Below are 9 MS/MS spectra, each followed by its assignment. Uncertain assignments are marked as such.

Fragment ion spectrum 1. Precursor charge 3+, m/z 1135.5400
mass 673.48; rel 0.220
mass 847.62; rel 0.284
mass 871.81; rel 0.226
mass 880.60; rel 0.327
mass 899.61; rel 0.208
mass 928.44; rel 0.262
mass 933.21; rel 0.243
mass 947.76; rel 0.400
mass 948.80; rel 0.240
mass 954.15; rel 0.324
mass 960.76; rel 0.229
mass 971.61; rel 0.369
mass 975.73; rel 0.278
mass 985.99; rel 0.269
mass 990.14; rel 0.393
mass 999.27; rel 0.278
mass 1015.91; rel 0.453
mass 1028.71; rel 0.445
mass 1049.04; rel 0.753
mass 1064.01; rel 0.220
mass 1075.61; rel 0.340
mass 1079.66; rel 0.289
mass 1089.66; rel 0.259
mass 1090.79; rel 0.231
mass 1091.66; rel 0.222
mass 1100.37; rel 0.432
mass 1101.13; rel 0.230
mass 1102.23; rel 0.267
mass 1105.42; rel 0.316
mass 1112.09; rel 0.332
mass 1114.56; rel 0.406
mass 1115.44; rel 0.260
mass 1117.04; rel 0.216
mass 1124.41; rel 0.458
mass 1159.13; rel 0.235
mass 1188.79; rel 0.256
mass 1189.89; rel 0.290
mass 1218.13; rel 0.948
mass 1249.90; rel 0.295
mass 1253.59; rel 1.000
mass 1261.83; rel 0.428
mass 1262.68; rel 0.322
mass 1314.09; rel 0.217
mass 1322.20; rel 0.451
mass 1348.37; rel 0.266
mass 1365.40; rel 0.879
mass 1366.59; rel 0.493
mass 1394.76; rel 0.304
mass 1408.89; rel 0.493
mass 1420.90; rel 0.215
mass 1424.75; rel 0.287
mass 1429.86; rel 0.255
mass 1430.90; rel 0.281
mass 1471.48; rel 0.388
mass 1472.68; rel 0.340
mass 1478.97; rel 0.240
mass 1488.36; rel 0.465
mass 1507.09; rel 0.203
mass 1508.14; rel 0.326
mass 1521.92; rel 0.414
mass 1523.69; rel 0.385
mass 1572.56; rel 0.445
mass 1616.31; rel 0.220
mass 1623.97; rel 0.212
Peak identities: y6 (673.48), y7 (847.62), y8 (960.76), y9 (1089.66), y11 (1261.83), y12 (1408.89), y13 (1521.92), y15^2 (880.60), y22^2 (1253.59), y24^2 (1365.40), y25^2 (1429.86), y27^3 (1015.91), y28^2 (1572.56), y29^3 (1102.23), b9 (971.61), b18^2 (999.27), b25^2 (1430.90), y15-H2O^2 (871.81), y25-H2O^2 (1420.90), y11 iso1 (1262.68)
Possible sequences:
- TC[Carbamidomethyl]VADESHAGC[Carbamidomethyl]EKSLHTLFGDELC[Propionamide]KVASLR: fairly high
Theoretical neutral mass: 3403.5959 Da; Precursor neutral mass: 3403.598 Da

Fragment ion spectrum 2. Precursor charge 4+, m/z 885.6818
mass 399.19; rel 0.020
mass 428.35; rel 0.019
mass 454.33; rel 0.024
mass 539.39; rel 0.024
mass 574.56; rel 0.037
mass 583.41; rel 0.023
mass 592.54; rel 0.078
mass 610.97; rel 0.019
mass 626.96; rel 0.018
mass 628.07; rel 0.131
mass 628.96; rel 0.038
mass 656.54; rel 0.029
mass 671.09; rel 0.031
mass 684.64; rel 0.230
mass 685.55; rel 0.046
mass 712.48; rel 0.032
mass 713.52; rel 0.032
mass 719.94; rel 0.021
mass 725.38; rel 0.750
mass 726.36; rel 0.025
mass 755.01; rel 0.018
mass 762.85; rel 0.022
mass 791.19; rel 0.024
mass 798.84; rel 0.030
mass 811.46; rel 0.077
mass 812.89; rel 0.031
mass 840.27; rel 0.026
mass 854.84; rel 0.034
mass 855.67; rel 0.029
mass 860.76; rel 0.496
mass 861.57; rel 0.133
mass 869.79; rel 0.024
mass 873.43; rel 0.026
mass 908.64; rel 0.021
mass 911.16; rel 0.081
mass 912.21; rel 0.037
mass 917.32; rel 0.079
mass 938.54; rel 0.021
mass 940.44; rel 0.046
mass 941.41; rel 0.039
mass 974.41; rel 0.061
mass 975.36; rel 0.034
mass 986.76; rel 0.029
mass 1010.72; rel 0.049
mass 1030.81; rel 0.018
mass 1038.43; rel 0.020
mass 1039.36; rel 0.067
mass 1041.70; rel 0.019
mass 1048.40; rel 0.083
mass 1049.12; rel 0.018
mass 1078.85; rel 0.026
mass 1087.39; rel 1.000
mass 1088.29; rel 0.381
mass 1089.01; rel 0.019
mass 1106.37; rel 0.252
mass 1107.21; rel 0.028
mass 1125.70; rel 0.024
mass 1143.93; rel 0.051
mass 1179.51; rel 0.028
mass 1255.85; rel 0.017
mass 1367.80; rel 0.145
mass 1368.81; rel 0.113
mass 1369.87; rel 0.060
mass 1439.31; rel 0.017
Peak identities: none
Possible sequences: no confident match
Precursor neutral mass: 3538.698 Da

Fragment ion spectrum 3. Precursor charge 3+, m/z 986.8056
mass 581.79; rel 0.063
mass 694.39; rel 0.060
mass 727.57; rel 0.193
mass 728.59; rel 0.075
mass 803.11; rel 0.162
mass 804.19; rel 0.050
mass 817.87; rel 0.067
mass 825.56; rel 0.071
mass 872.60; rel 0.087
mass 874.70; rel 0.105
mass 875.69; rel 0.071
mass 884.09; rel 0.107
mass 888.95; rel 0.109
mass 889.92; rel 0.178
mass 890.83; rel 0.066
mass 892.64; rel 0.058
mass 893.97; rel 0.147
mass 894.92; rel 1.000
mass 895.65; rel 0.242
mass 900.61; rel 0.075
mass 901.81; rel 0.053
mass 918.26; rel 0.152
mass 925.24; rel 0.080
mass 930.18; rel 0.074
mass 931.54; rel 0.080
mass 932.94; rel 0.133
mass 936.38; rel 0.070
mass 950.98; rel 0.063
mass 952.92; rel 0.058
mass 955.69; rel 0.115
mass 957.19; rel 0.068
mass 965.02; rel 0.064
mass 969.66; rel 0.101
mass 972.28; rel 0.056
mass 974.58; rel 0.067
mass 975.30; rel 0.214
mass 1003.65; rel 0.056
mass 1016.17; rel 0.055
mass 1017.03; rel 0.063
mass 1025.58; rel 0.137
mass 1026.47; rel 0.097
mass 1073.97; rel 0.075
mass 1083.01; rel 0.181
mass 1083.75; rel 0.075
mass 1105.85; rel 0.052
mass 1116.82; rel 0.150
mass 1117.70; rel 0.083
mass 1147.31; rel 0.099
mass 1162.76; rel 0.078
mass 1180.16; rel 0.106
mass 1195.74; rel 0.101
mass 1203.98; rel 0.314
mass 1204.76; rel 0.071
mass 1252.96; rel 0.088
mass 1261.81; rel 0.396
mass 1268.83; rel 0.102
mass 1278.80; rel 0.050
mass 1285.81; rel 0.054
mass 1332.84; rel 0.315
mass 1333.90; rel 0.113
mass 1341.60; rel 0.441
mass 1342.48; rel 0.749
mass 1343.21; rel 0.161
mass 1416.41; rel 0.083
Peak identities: none
Possible sequences: no peptide assigned
Precursor neutral mass: 2957.395 Da

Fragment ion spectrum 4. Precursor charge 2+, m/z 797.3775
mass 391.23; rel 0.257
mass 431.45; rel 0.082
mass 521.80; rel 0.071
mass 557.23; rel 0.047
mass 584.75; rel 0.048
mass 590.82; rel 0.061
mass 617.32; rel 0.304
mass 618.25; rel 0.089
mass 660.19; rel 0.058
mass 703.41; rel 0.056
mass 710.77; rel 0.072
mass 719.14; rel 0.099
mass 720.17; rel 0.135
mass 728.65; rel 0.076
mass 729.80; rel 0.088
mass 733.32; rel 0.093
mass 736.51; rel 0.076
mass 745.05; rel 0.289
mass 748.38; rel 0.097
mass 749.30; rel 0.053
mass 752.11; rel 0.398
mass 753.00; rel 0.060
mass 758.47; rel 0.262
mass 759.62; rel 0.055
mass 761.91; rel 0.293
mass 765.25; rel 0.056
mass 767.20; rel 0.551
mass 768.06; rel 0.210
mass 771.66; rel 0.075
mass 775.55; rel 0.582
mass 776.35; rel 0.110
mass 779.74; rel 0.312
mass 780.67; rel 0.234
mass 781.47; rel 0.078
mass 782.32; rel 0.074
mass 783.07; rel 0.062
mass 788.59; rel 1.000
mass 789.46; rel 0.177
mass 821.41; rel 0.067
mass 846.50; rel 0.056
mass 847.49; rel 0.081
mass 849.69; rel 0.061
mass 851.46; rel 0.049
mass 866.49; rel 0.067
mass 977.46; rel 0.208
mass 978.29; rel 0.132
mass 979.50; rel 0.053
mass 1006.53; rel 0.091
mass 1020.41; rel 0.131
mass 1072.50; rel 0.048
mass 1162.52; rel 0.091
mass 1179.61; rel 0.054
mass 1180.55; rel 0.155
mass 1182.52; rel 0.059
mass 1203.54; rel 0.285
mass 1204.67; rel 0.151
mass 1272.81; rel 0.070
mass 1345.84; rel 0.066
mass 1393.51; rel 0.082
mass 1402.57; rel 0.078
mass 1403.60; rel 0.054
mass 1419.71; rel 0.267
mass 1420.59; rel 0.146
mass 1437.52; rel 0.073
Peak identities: y3 (391.23), y5 (617.32), y7 (846.50), y8 (1020.41), y9 (1180.55), y9^2 (590.82), b6 (748.38), b8 (977.46), b10 (1203.54), y9-H2O (1162.52), b5-NH3 (557.23), b12-NH3 (1402.57), a7 (821.41), b12 or y11-H2O (1419.71), parent-H2O^2 (788.59), y5 iso1 (618.25), b6 iso1 (749.30), b8 iso1 (978.29), b10 iso1 (1204.67), b12-NH3 iso1 (1403.60)
Possible sequences:
- VGTRC[Carbamidomethyl]C[Propionamide]TKPESER: fairly high
Theoretical neutral mass: 1592.7399 Da; Precursor neutral mass: 1592.740 Da

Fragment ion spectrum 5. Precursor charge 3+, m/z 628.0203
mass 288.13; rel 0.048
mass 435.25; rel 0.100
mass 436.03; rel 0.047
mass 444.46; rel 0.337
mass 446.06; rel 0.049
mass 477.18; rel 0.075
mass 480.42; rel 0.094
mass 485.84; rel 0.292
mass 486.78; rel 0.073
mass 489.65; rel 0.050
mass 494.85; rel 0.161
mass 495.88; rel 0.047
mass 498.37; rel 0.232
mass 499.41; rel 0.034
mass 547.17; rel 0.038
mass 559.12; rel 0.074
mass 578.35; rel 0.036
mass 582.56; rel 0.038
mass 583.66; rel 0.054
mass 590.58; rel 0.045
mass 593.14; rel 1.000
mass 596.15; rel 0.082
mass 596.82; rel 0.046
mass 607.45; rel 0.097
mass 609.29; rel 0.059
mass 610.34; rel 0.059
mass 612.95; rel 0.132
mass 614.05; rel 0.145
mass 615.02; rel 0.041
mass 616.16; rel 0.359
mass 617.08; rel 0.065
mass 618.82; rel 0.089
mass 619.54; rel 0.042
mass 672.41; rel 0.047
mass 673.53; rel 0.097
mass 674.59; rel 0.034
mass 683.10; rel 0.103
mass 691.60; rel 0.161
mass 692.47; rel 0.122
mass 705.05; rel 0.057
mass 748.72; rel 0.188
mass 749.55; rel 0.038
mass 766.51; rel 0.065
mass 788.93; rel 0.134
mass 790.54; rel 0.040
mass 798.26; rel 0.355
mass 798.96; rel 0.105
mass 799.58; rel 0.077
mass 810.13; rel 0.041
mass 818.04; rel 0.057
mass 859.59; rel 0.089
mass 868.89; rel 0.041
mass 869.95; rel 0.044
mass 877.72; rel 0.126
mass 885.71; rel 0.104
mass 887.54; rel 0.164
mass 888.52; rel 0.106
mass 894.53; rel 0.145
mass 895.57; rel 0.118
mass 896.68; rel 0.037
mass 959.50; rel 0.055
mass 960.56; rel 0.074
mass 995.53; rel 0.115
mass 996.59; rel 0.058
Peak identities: y6 (691.60), y7 (790.54), y8 (887.54), y8^2 (444.46), y9^2 (494.85), y13^2 (748.72), y14^2 (798.26), b2 (288.13), b6 (766.51), b7 (894.53), b8 (995.53), b8^2 (498.37), b14^2 (818.04), y9-H2O^2 (485.84), y12-H2O^2 (683.10), b15-H2O^2 (859.59), y8 iso1 (888.52), b8 iso1 (996.59)
Possible sequences:
- LC[Propionamide]VLHEKTPVSEKVTK: medium
Precursor neutral mass: 1881.039 Da

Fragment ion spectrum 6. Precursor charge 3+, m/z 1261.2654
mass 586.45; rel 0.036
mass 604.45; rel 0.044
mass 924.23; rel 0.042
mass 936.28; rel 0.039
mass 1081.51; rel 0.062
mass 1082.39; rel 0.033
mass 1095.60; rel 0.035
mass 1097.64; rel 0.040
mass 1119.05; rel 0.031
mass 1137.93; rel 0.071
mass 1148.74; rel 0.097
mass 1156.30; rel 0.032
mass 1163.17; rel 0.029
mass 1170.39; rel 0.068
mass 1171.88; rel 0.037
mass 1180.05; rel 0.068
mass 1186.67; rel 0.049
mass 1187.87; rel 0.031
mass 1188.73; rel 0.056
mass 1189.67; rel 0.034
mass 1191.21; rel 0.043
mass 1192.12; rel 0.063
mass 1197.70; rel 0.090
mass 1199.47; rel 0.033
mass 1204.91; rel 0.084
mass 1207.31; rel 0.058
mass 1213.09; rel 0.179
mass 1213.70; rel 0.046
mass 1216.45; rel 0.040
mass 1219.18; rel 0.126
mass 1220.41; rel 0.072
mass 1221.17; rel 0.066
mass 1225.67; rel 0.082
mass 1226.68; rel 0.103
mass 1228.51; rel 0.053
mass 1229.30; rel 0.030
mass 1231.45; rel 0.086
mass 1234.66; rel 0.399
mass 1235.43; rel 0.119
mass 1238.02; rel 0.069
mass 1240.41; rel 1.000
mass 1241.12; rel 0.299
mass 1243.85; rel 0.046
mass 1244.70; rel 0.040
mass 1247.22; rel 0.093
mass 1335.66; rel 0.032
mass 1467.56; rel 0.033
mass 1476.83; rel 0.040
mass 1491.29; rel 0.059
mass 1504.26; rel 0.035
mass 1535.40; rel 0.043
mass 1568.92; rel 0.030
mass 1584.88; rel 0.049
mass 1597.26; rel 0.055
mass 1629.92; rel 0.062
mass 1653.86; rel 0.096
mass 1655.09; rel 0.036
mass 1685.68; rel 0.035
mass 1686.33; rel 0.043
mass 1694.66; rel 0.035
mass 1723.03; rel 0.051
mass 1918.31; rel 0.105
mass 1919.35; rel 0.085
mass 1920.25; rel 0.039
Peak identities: y15^2 (936.28), b18^2 (1137.93), y28-H2O^3 or b9 (1148.74)
Possible sequences:
- C[Carbamidomethyl]C[Carbamidomethyl]TKPESERM[Oxidation]PC[Propionamide]TEDYLSLILNRLC[Carbamidomethyl]VLHEK: very low
Precursor neutral mass: 3780.774 Da

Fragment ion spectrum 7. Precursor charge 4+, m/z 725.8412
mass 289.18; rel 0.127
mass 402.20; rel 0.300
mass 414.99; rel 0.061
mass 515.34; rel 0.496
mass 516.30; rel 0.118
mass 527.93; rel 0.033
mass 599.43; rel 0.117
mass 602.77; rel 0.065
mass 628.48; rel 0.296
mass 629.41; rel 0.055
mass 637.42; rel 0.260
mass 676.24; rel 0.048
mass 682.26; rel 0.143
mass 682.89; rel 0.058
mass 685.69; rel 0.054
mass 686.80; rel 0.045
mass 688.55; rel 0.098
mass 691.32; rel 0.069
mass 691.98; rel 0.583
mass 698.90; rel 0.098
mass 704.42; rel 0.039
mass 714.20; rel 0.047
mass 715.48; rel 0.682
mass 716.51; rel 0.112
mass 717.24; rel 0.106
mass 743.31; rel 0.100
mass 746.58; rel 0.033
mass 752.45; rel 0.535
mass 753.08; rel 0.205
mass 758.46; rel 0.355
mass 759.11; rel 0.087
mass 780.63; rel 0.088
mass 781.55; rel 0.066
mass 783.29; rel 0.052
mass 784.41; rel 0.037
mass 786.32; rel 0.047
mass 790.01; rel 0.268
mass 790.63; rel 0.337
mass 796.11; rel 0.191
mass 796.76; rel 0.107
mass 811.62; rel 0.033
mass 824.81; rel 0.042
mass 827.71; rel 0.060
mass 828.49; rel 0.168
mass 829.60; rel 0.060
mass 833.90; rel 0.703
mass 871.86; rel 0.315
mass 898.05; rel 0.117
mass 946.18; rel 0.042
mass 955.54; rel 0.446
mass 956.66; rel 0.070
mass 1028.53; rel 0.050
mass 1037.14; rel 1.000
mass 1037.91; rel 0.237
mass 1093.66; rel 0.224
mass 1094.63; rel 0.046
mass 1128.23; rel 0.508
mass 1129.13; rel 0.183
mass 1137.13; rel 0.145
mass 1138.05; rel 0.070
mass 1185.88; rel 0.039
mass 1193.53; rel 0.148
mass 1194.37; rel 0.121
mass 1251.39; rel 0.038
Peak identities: none
Possible sequences: unidentified
Precursor neutral mass: 2899.336 Da

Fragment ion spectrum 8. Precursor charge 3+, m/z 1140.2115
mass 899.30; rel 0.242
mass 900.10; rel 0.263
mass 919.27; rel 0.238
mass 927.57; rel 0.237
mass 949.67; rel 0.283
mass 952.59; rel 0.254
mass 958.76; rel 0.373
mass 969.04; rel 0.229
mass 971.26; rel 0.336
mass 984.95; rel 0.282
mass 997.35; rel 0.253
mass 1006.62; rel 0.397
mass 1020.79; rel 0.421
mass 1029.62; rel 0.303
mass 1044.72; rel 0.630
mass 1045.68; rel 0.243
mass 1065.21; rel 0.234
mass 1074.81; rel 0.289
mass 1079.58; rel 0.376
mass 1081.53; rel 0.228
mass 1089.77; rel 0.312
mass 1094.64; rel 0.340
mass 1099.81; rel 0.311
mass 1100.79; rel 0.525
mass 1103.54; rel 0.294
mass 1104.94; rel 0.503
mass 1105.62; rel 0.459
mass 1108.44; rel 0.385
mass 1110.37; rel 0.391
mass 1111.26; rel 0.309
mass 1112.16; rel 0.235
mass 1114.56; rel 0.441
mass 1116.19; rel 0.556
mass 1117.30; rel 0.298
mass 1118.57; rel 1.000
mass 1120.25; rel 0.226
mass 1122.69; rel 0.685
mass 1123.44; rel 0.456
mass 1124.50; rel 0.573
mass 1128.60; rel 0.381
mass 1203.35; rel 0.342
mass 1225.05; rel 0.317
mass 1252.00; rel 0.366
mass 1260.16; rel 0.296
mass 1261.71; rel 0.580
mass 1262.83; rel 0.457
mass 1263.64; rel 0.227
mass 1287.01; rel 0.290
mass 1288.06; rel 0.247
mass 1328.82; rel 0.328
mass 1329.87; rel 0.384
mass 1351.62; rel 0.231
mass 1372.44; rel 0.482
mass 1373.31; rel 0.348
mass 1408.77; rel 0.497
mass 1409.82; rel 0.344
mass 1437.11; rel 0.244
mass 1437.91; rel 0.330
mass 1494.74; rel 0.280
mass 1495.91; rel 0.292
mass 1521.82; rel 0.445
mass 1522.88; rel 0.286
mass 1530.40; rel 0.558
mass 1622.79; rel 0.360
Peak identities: y9 (1089.77), y11 (1261.71), y12 (1408.77), y13 (1521.82), y19^2 (1116.19), y21^2 (1225.05), y22^2 (1260.16), y23^2 (1328.82), y24^2 (1372.44), y25^2 (1437.11), b16^2 (899.30), b17^2 (949.67), b19^2 (1079.58), b20^2 (1108.44), b25^2 (1437.91), y18^2 or b28^3 (1044.72), y14 or b29^2 (1622.79), y11 iso1 (1262.83), y12 iso1 (1409.82)
Possible sequences:
- TC[Carbamidomethyl]VADESHAGC[Carbamidomethyl]E[Methyl]KSLHTLFGDE[Methyl]LC[Carbamidomethyl]KVASLR: low
- TC[Carbamidomethyl]VADESHAGC[Carbamidomethyl]E[Methyl]KSLHTLFGDELC[Carbamidomethyl]K[Methyl]VASLR: very low
- TC[Carbamidomethyl]VADESHAGC[Carbamidomethyl]E[Methyl]KSLHTLFGD[Methyl]ELC[Carbamidomethyl]KVASLR: very low
- TC[Carbamidomethyl]VADESHAGC[Carbamidomethyl]EK[Methyl]SLHTLFGDE[Methyl]LC[Carbamidomethyl]KVASLR: very low
Precursor neutral mass: 3417.613 Da

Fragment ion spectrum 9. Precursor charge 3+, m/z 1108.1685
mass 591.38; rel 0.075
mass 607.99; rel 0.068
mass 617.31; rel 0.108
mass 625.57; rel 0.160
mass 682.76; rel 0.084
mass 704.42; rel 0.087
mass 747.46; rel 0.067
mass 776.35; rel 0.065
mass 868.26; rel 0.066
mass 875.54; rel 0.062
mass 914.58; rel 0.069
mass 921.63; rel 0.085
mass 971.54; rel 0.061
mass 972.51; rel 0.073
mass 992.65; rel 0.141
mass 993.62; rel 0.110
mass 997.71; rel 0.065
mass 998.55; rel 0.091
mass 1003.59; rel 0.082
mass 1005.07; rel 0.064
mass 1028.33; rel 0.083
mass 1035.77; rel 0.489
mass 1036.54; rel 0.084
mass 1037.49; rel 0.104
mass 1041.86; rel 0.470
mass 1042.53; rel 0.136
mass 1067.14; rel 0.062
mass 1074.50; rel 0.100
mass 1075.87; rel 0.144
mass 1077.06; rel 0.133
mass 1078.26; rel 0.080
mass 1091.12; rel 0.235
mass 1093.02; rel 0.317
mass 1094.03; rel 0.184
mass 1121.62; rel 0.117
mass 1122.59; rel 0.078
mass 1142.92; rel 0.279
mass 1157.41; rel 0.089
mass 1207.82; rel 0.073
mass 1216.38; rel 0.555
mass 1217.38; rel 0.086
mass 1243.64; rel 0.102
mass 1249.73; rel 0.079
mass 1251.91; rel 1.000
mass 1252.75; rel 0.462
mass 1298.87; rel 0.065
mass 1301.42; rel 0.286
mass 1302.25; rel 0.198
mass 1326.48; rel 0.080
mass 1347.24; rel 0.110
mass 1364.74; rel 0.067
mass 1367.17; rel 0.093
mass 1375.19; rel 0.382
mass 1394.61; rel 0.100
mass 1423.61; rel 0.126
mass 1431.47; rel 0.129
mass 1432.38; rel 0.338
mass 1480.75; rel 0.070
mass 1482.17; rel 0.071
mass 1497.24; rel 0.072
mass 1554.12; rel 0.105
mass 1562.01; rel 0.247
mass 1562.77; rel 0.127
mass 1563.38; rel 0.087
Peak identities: y7 (747.46), y8 (921.63), y9 (992.65), y10 (1121.62), y11 (1249.73), y11^2 (625.57), y14^2 (776.35), y18^2 (1035.77), y19^2 (1093.02), y20^2 (1142.92), y21^2 (1216.38), y22^2 (1251.91), y23^2 (1301.42), y25^2 (1431.47), y27^2 (1562.01), y27^3 (1041.86), b18^2 (1037.49), b6-H2O (704.42), b8-NH3 (875.54), y9 iso1 (993.62), y10 iso1 (1122.59)
Possible sequences:
- TVMENFVAFVDKC[Carbamidomethyl]C[Carbamidomethyl]AADDKEAC[Propionamide]FAVEGPK: medium
Precursor neutral mass: 3321.484 Da

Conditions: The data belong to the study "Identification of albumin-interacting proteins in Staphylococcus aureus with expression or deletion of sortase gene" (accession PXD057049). Derived from Staphylococcus aureus. Sample conditions: genotype: srtA deletion; treatment: albumin bait; extract: albumin pull-down. Protease: trypsin. The measurements used LTQ Orbitrap Elite as the mass spectrometer and CID for fragmentation. Low-resolution MS/MS; allow 0.5 m/z on fragment masses.